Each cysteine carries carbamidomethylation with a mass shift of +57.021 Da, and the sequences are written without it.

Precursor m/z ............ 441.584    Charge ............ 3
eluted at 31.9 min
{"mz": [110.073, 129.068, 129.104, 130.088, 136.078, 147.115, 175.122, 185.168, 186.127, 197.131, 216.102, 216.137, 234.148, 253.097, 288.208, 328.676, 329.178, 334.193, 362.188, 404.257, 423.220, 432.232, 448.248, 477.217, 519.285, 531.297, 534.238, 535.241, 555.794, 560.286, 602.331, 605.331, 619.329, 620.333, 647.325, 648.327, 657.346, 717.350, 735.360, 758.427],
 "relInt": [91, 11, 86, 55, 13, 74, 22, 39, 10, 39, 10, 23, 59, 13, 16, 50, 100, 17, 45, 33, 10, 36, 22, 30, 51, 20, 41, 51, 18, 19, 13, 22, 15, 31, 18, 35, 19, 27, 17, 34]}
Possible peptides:
- IVNTHGVQGELR	near certain, 99%
Modifications: none; Formula: C56H95N19O18; Monoisotopic mass: 1321.7102 Da; Explained intensity: 21%; Protein: Ribosome maturation factor RimM (rimM, A0A1D2JXD1); Residues: 10-21; Organism: Brochothrix thermosphacta; Measured neutral mass: 1321.730 Da
Marked peaks:
- H immonium, 110.073
- y1, 175.122
- a2, 185.168
- y2, 288.208
- y8++, 448.248
- y10++, 555.794
- y5, 602.331
- y11++, 605.331
- y7, 758.427

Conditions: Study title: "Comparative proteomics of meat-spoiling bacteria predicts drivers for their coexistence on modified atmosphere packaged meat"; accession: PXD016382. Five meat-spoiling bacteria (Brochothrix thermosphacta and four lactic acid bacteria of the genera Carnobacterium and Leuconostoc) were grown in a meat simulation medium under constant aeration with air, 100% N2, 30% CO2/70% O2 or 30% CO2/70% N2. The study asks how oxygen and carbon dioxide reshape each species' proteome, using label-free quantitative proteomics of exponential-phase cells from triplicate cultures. The sample: material: bacterial cells; medium: meat simulation medium; time: exponential growth phase. Proteins were subjected to digestion with trypsin. Instrument: Q Exactive HF-X, HCD.